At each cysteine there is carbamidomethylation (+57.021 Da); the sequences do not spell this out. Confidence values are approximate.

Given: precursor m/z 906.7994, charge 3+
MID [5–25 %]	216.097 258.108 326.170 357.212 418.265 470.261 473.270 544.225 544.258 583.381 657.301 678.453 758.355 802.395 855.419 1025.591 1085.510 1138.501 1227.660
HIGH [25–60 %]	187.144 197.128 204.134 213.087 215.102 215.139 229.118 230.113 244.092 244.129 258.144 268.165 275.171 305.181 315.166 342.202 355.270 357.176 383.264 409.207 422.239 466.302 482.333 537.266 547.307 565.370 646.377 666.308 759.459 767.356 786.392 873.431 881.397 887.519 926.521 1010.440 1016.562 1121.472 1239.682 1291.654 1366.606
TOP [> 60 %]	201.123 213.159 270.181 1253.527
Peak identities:
ion	m/z
y2	275.17
y3	422.24
y4	537.27
y5	666.31
y6	767.36
y7	881.40
y8	1010.44
y9	1138.50
y10	1253.53
y11	1366.61
b2	213.16
b3	270.18
b4	383.26
b5	482.33
b6	583.38
b9	926.52
b10	1025.59
b12	1239.68
y2-NH3	258.14
y9-NH3	1121.47
b6-H2O	565.37
b7-H2O	678.45
a4	355.27
internal TI-CO	187.14
internal TI-H2O	197.13
internal VT	201.12
internal DV	215.10
internal TI	215.14
internal NT	216.10
internal ID	229.12
internal QE-CO	230.11
internal DQ	244.09
internal QE	258.11
internal DII	342.20
internal IDQ	357.18
internal IIDQ	470.26
Candidates:
  LVGIVTIDDVVDIIDQENTEDFQK, very strong
Intensity explained: 62%; Cleavages seen: 18 of 23; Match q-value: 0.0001; Stretches of unproven order: L1-V2, I7-D9, V11-D12, Q23-K24

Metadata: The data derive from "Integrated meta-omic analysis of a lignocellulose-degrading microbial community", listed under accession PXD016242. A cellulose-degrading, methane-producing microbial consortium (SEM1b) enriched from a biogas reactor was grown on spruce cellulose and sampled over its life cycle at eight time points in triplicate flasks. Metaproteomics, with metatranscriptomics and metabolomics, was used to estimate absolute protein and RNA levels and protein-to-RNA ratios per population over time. Sample details: organism: SEM1b microbial consortium (Ruminiclostridium thermocellum, Coprothermobacter proteolyticus, Methanothermobacter thermautotrophicus and others); material: cells from culture; medium: spruce cellulose medium; time: 18 h. For digestion, trypsin was used. Instrument: Q Exactive, HCD.